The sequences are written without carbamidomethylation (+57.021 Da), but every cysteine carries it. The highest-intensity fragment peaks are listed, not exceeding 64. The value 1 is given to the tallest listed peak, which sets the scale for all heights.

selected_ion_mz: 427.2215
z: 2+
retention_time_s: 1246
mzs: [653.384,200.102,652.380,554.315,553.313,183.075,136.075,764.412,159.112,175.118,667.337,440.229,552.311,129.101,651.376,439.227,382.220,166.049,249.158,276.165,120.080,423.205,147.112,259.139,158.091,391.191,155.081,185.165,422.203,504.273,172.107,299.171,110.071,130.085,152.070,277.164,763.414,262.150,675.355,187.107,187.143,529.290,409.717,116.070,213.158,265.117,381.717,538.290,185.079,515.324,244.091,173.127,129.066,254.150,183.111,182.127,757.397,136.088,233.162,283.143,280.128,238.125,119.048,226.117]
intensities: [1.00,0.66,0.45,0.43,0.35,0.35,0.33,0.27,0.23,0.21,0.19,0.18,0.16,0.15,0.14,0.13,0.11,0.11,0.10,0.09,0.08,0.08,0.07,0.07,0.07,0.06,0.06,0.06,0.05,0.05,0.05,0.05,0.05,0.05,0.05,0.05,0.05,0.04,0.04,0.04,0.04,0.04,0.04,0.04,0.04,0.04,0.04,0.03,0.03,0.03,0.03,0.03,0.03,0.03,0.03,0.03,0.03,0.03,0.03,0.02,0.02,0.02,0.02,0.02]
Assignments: 136.08 immonium Y; 159.11 a2; 175.12 y1; 667.34 y5; 158.09 y1-NH3; 391.19 y3; 504.27 y4; 262.15 y2; 187.11 b2
Proposed peptide: SVYIESR - probable
Mods: none | Formula: C37H60N10O13 | Calculated monoisotopic mass: 852.4341 Da | Precursor mass error: -6.7 ppm | Explained intensity: 16% | Species: Homo sapiens | Neutral mass: 852.428 Da | Order not fixed by the main ion series: S1-V2
Likely also present: AQVIYTR (2+, m/z 425.74): 200.10 b2; 276.17 y2; 299.17 b3; 439.23 y3; 552.31 y4; 651.38 y5

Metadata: The sample analysed here came from Homo sapiens. Experimental condition: strain: A549; material: cell lysate immunoprecipitate; extract: anti-FLAG immunoprecipitation. Digestion enzyme: trypsin. Fragmentation: HCD; instrument: Orbitrap Exploris 480.